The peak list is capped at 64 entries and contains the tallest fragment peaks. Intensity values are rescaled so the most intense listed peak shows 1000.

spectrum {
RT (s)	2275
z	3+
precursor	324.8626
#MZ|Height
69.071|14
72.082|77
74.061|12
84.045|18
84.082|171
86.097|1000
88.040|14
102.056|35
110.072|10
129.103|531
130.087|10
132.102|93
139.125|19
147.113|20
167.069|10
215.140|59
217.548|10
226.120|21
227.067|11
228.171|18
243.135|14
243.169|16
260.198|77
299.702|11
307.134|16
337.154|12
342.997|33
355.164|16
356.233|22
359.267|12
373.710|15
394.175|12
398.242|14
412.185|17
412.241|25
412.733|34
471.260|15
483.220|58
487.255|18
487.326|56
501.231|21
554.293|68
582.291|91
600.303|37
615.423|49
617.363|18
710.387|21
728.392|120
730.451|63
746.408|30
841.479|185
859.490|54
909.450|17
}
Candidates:
* LEDKNKLI (prob. 0.90)
PTMs: none | Elemental formula: C43H77N11O14 | Monoisotopic mass: 971.5651 Da | Share of listed intensity explained: 64% | Cleavages seen: 7 of 7 | Neutral mass: 971.566 Da | Residues the ladder does not order: none
What each peak is: 132.10 -> y1+ +I | 487.33 -> y4+ +NKL | 615.42 -> y5+ +K | 730.45 -> y6+ +D | 859.49 -> y7+ +E | 243.14 -> b2+ +LE | 600.30 -> b5+ +DKN | 728.39 -> b6+ +K | 841.48 -> b7+ +L | 299.70 -> y5-NH3++ | 582.29 -> b5-H2O+ | 710.39 -> b6-H2O+ | 412.24 -> b7-H2O++ | 412.73 -> b7-NH3++ | 215.14 -> a2+ | 356.23 -> internal NKL | 84.05 -> E-H2O immonium | 84.08 -> K-NH3 immonium | 86.10 -> L/I immonium | 88.04 -> D immonium | 102.06 -> E immonium

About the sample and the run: The sample was prepared from Homo sapiens. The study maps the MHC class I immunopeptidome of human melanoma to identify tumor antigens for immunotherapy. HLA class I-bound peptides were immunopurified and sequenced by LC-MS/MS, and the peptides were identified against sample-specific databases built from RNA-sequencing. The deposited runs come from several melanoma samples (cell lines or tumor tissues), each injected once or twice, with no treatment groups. The sample: extract: MHC class I immunoprecipitated peptides. Which protease was used? None; the peptides were measured undigested. Note that the instrument was orbitrap.